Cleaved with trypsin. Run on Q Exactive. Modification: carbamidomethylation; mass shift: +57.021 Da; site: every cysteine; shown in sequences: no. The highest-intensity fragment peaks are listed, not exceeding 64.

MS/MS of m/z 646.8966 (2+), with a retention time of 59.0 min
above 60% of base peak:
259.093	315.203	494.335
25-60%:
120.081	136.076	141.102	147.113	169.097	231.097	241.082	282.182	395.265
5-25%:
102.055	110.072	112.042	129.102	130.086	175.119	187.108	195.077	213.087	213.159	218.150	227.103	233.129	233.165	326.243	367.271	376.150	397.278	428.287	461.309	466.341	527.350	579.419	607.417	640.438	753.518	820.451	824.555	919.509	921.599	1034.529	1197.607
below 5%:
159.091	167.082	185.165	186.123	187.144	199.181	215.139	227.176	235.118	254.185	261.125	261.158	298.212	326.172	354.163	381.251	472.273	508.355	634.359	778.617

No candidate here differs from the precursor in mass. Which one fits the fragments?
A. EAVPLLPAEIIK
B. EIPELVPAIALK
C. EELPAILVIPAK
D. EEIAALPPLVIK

EELPAILVIPAK, candidate C. Ion matches (b and y): 1 for A, 2 for B, 11 for C and 4 for D.

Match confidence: 0.99
Peak identities: 315.20: y3, 259.09: b2, 494.34: PAILV internal, 231.10: a2, 169.10: PA internal, 395.27: LPAI internal, 282.18: LPA internal, 241.08: b2-H2O, 141.10: PA-CO internal, 147.11: y1, 428.29: y4, 753.52: y7, 921.60: y9, 129.10: y1-H2O, 102.06: a1, 326.24: ILV internal, 607.42: PAILVI internal, 640.44: y6, 218.15: y2, 130.09: y1-NH3, 824.56: y8, 397.28: AILV internal, 527.35: y5, 461.31: y9^2, 213.16: LV internal, 381.25: VIPA internal, 185.17: LV-CO internal, 199.18: IL-CO internal, 354.16: b3-H2O, 227.18: IL internal, 298.21: AIL internal